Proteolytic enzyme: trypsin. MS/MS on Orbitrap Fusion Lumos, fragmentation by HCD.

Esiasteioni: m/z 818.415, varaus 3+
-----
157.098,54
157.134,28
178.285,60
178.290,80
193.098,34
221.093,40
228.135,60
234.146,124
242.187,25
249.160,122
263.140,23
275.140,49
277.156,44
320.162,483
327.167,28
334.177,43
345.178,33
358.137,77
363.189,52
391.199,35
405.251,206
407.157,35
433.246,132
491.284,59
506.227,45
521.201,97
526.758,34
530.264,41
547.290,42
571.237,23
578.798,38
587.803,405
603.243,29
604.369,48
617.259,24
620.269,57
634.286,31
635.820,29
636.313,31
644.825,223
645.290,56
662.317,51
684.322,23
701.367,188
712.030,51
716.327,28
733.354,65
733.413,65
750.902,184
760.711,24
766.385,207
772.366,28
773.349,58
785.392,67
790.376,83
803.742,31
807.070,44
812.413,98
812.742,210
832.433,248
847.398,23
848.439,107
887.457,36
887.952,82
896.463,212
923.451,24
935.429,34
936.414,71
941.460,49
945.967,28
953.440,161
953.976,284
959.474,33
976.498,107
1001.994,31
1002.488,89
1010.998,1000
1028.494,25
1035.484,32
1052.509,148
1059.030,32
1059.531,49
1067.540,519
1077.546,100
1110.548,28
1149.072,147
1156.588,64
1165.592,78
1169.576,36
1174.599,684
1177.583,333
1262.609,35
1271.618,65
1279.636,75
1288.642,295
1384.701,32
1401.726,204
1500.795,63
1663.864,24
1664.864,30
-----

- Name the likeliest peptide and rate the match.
  VGYINDQYVLNPTQDELKESK - 0.99

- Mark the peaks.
  y17++ (1011.00); y10+ (1174.60); y18++ (1067.54); b3+ (320.16); y10++ (587.80); y20++ (1177.58); y11+ (1288.64); y16++ (953.98); y14++ (832.43); y11++ (644.83); y15++ (896.46); precursor-NH3+++ (812.74); y19+++ (766.39); a4+ (405.25); y12+ (1401.73); y12++ (701.37); y13++ (750.90); b8+ (953.44); b9+ (1052.51); y19++ (1149.07); b4+ (433.25); y2+ (234.15); int. YI-CO (249.16); y7+ (848.44); y8+ (976.50); y9+ (1077.55); precursor-H2O+++ (812.41); int. NDQY (521.20); y17-NH3++ (1002.49); b7+ (790.38); y15-NH3++ (887.95); b10+ (1165.59); int. NDQ (358.14); b11+ (1279.64); b8-NH3+ (936.41); y20+++ (785.39); y11-NH3+ (1271.62); y6+ (733.41); y10-H2O+ (1156.59); y13+ (1500.80); int. IN (228.14); y4+ (491.28); b7-NH3+ (773.35); b6-NH3+ (645.29); b2+ (157.10); y3+ (363.19); b6+ (662.32); y18+++ (712.03); y9-H2O+ (1059.53); y5+ (604.37); int. YIND (506.23); int. YI (277.16); int. GYI (334.18); b5+ (547.29); b5-NH3+ (530.26); int. GY (221.09); y10-H2O++ (578.80); y15-H2O++ (887.46); int. YIN (391.20); int. DQY (407.16); b11-NH3+ (1262.61); b8-H2O+ (935.43); int. GY-CO (193.10); y3-H2O+ (345.18); y8-NH3+ (959.47); y12-NH3+ (1384.70); b9-NH3+ (1035.48); y18-NH3++ (1059.03); y11-NH3++ (636.31); y17-H2O++ (1001.99); y14+ M+1 (1664.86); y11-H2O++ (635.82); b19++ (1110.55); b7-H2O+ (772.37); int. PTQ (327.17); int. LK (242.19); y14+ (1663.86); int. YV (263.14); int. PTQDE (571.24); int. PTQDEL (684.32)